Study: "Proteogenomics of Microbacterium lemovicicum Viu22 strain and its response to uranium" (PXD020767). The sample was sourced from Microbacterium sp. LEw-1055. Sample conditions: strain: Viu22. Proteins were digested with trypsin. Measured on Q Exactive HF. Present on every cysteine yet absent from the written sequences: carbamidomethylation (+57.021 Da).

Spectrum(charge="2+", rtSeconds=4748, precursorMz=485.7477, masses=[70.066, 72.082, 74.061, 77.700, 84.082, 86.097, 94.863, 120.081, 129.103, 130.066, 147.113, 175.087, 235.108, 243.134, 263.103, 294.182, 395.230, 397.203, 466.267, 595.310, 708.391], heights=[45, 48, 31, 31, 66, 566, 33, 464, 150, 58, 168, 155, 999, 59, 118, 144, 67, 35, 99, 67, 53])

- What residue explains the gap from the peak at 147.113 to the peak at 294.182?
  The gap equals 147.069 and corresponds to phenylalanine (F), which has a residue mass of 147.068.

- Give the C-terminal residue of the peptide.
  K, that is, lysine.

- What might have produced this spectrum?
  DFIEATFK, 99%

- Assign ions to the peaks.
  74.061 imm(T), 84.082 imm(K-NH3), 86.097 imm(L/I), 120.081 imm(F), 129.103 y(1)-H2O, 147.113 y(1), 235.108 a(2), 243.134 int. IE, 263.103 b(2), 294.182 y(2), 395.230 y(3), 466.267 y(4), 595.310 y(5), 708.391 y(6)